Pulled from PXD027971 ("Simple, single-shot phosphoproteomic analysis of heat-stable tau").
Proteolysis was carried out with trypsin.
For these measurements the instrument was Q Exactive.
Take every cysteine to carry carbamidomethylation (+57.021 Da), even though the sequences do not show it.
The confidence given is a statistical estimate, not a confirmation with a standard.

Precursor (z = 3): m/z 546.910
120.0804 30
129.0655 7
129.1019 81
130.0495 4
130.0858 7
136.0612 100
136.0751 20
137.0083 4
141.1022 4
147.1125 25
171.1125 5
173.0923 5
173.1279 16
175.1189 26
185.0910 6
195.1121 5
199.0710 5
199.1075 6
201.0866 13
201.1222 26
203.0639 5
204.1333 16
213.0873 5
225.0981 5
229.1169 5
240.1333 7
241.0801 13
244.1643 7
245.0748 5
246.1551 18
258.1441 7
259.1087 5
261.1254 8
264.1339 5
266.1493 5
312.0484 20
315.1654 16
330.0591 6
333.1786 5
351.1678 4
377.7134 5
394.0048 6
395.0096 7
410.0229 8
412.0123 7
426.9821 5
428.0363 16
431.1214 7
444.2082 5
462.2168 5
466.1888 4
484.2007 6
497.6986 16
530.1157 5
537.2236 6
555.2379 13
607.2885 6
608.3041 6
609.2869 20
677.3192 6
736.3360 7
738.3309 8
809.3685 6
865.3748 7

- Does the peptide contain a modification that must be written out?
  Yes. On the peptide: deamidation on Q11.

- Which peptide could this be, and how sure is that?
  {"EKEDAQEAEFQ[Deamidated]EGK": 0.99}

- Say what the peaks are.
  120.0804 [Imm-F], 129.1019 [y1-H2O], 130.0858 [y1-NH3], 147.1125 [y1], 185.0910 [b3-H2O²⁺], 204.1333 [y2], 240.1333 [b2-H2O], 258.1441 [b2], 315.1654 [y3-H2O], 333.1786 [y3], 444.2082 [y4-H2O], 462.2168 [y4], 484.2007 [b4-H2O], 555.2379 [b5-H2O], 609.2869 [y5], 738.3309 [y6], 809.3685 [y7]

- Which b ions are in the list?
  b2.

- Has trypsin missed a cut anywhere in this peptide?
  n = 1; after K2.